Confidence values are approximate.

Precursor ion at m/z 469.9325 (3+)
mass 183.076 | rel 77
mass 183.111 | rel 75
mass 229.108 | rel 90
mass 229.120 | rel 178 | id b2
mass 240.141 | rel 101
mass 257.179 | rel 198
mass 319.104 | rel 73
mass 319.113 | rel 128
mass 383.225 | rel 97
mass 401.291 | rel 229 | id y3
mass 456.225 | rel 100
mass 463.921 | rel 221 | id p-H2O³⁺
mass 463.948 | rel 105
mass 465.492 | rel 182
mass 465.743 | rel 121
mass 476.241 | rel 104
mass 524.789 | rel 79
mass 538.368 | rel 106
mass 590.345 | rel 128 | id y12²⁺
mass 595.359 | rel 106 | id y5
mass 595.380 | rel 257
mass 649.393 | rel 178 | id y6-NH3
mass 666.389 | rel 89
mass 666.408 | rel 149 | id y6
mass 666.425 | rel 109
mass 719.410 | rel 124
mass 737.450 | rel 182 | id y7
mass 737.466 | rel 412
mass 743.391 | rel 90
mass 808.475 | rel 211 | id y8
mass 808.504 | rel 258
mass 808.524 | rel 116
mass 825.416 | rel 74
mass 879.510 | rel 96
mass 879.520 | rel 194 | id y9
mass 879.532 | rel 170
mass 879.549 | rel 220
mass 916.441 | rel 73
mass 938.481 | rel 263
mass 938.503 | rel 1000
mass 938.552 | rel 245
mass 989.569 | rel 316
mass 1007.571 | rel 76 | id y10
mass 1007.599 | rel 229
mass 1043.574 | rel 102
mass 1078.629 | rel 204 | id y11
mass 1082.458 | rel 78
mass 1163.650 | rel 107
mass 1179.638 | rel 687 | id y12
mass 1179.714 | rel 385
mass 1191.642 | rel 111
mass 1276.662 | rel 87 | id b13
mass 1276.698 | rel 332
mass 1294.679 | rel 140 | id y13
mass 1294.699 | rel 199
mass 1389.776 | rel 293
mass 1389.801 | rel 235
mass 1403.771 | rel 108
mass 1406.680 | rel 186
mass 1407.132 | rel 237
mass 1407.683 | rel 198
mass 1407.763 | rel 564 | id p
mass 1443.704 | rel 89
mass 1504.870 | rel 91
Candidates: {"LDTAQAAAAGHRLL": 0.99}
Mods: none; Calculated monoisotopic mass: 1406.7630 Da; Precursor error: +9.0 ppm; Intensity explained: 29%; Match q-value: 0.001; Species: Homo sapiens

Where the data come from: The sample comes from Homo sapiens. Recorded for this sample: run type: fraction series; strain: IHW09075; material: HLA-homozygous B lymphoblastoid cells; medium: RPMI with 15% fetal bovine serum and sodium pyruvate; extract: HLA-DQ-bound peptides (SPVL3 antibody affinity eluate); fraction: RP-HPLC fraction 20. Sample preparation did not include digestion with a protease. The instrument used was TripleTOF 5600.